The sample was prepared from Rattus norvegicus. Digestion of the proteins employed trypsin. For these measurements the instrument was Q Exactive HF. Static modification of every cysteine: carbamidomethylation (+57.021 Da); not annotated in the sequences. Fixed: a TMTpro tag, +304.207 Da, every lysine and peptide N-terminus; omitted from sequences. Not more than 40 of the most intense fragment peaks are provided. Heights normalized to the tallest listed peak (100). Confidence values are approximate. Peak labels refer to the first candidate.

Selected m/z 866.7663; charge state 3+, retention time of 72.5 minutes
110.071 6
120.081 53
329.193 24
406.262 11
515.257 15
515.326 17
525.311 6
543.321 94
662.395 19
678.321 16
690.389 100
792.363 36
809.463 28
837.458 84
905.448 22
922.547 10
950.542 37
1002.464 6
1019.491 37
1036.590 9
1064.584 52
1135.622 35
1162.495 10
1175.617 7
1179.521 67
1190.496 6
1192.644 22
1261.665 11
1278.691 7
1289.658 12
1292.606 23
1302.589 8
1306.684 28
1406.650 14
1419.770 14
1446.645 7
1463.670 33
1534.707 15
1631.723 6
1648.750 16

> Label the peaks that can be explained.
* 110.071 = Imm-H
* 120.081 = Imm-F
* 329.193 = y3
* 406.262 = b1
* 515.257 = y5
* 515.326 = a2
* 525.311 = b2-H2O
* 543.321 = b2
* 662.395 = a3
* 678.321 = y6
* 690.389 = b3
* 792.363 = y7
* 809.463 = a4
* 837.458 = b4
* 905.448 = y8
* 922.547 = a5
* 950.542 = b5
* 1002.464 = y9-NH3
* 1019.491 = y9
* 1036.590 = a6
* 1064.584 = b6
* 1135.622 = b7
* 1162.495 = y10-NH3
* 1175.617 = b8-NH3
* 1179.521 = y10
* 1192.644 = b8
* 1278.691 = a9
* 1289.658 = b9-NH3
* 1292.606 = y11
* 1306.684 = b9
* 1406.650 = y12
* 1419.770 = b10
* 1446.645 = y13-NH3
* 1463.670 = y13
* 1534.707 = y14
* 1631.723 = y15-NH3
* 1648.750 = y15

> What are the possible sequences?
#1 THFFLNAGNLCNLNYGEGPR (prob. 0.99)

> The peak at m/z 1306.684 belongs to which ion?
Ion: b9. m/z: 1306.684. Corresponds to the first 9 residues (THFFLNAGN), charge 1+.

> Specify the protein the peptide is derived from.
Sorting and assembly machinery component 50 homolog (Samm50, Q6AXV4), residues 393 to 412.